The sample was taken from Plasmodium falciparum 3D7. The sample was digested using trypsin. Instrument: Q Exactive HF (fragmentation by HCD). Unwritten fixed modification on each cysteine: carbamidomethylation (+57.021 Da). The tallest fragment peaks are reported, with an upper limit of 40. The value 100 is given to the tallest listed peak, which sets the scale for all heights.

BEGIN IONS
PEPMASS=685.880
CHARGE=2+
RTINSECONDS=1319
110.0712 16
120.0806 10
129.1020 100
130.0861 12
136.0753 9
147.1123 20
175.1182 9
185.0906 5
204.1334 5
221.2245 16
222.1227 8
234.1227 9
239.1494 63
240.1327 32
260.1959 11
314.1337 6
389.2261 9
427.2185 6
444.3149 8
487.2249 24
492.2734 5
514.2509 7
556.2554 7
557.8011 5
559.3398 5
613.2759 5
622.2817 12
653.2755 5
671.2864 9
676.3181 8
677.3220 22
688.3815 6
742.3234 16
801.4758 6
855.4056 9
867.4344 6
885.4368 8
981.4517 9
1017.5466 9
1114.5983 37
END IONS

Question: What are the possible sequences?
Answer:
1) QKPSEIEDAIIK, 99%

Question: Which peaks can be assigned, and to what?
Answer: 129.1020: y1-H2O, 239.1494: b2-H2O, 1114.5983: y10, 240.1327: b2-NH3, 147.1123: y1, 130.0861: y1-NH3, 260.1959: y2, 671.2864: int(PSEIED), 981.4517: b9-NH3, 1017.5466: y9, 444.3149: y4, 556.2554: int(PSEIE), 314.1337: int(PSE), 427.2185: int(PSEI), 801.4758: y7, 688.3815: y6, 559.3398: y5, 557.8011: y10^2